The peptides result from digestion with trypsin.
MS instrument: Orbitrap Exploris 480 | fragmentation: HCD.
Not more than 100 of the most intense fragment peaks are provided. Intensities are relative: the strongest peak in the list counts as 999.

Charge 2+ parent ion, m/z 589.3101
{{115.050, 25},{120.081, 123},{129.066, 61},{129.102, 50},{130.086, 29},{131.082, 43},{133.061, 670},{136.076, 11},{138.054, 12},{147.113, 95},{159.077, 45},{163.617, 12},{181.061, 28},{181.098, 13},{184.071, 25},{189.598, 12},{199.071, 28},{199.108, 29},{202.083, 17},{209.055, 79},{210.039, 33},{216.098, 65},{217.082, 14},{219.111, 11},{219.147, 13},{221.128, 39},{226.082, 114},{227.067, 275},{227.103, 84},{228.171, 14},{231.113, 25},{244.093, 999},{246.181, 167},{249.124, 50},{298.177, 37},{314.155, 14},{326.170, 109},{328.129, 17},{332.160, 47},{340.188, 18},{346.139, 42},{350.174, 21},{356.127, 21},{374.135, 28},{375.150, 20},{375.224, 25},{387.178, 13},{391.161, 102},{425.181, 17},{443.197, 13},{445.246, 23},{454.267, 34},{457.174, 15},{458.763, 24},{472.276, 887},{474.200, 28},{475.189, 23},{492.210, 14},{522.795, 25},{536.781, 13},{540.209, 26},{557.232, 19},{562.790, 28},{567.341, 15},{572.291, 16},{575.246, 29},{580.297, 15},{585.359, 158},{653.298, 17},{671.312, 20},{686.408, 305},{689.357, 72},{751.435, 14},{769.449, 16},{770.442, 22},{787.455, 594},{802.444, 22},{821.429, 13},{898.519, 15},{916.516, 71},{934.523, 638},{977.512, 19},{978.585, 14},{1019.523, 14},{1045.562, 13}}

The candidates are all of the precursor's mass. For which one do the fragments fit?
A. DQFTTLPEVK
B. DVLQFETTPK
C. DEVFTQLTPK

The answer is A.

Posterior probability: 0.99
What each peak is:
| m/z | ion |
|---|---|
| 244.093 | b2 |
| 472.276 | y4 |
| 934.523 | y8 |
| 787.455 | y7 |
| 686.408 | y6 |
| 227.067 | b2-NH3 |
| 246.181 | y2 |
| 585.359 | y5 |
| 120.081 | imm. F |
| 226.082 | b2-H2O |
| 326.170 | PEV internal |
| 391.161 | b3 |
| 147.113 | y1 |
| 227.103 | PE internal |
| 916.516 | y8-H2O |
| 216.098 | a2 |
| 129.102 | y1-H2O |
| 249.124 | FT internal |
| 221.128 | FT-CO internal |
| 454.267 | y4-H2O |
| 575.246 | b5-H2O |
| 130.086 | y1-NH3 |
| 199.108 | PE-CO internal |
| 474.200 | b4-H2O |
| 374.135 | b3-NH3 |
| 375.224 | y3 |
| 522.795 | y9-H2O^2 |
| 231.113 | FT-H2O internal |
| 458.763 | y8-H2O^2 |
| 340.188 | LPE internal |
| 769.449 | y7-H2O |
| 580.297 | precursor-H2O^2 |
| 492.210 | b4 |
| 228.171 | y2-H2O |
| 1045.562 | y9-NH3 |